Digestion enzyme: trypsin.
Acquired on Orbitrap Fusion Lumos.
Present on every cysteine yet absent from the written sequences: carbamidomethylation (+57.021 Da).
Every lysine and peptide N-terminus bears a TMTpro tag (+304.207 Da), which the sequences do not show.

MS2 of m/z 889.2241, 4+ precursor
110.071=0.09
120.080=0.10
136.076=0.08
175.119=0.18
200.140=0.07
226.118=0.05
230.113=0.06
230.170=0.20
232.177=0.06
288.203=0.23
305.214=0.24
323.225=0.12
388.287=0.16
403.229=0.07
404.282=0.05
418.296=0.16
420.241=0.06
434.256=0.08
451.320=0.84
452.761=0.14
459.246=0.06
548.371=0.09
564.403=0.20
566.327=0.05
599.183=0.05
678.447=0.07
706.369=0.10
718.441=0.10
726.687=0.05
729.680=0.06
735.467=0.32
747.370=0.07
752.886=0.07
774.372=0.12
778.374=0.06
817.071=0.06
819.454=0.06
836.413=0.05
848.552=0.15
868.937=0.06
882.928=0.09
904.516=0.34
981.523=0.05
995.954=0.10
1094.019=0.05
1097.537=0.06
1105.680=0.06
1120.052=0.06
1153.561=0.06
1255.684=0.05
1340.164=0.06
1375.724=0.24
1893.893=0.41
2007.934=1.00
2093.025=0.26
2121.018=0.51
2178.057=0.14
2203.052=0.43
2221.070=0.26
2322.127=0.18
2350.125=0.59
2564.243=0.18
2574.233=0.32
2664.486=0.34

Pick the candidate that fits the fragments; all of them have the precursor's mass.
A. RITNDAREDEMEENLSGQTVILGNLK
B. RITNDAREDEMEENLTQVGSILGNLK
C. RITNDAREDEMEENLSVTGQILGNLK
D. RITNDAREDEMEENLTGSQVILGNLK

B, i.e. RITNDAREDEMEENLTQVGSILGNLK.

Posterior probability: 0.98
Peak labels: 451.320 [y1]; 564.403 [y2]; 678.447 [y3]; 735.467 [y4]; 848.552 [y5]; 1105.680 [y8]; 904.516 [b5]; 452.761 [b5++]; 566.327 [b7++]; 1375.724 [b9]; 459.246 [b9+++]; 752.886 [b10++]; 882.928 [b12++]; 1893.893 [b13]; 2007.934 [b14]; 2121.018 [b15]; 2350.125 [b17]; 817.071 [b18+++]; 718.441 [y4-NH3]; 995.954 [b14-NH3++]; 2093.025 [a15]; 2322.127 [a17]; 230.113 [int. TQ]; 305.214 [whole tag]